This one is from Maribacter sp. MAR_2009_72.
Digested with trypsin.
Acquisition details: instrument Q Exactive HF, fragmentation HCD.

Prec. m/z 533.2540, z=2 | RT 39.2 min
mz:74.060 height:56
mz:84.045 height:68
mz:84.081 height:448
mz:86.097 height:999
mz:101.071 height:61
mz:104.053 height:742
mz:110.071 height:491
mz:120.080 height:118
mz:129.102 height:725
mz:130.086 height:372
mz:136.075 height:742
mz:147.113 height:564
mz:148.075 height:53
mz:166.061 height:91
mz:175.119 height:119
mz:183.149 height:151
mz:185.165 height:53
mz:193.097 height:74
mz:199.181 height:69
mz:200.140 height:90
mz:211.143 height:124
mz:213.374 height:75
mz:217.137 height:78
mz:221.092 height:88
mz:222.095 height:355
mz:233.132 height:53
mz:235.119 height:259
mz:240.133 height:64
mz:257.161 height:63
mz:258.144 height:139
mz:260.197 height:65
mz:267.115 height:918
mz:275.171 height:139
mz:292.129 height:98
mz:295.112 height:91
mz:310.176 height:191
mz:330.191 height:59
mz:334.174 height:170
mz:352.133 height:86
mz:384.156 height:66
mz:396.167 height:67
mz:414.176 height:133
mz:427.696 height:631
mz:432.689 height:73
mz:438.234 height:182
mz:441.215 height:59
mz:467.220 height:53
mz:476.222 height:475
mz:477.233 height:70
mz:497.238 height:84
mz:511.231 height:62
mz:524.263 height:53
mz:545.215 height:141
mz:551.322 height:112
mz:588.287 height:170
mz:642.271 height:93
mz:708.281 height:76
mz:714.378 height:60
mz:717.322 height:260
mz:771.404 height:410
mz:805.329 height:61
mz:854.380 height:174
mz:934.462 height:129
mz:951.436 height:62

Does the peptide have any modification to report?
The answer is no.

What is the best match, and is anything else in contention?
MYGYLYQK, 0.90

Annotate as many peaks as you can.
Imm-Q-17 (84.045), Imm-K-17 (84.081), Imm-L/I (86.097), Imm-Q (101.071), Imm-M (104.053), y1-18 (129.102), y1-17 (130.086), Imm-Y (136.075), y1 (147.113), YG-28 internal (193.097), YG internal (221.092), y2-18 (257.161), y2-17 (258.144), a2 (267.115), y2 (275.171), YQ internal (292.129), b2 (295.112), GYL internal (334.174), b3 (352.133), YGY internal (384.156), y3 (438.234), YGYL internal (497.238), y4 (551.322), y5 (714.378), y6 (771.404), y7 (934.462)

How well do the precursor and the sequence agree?
The mass error is -6.2 ppm, as the calculated m/z is 533.2573.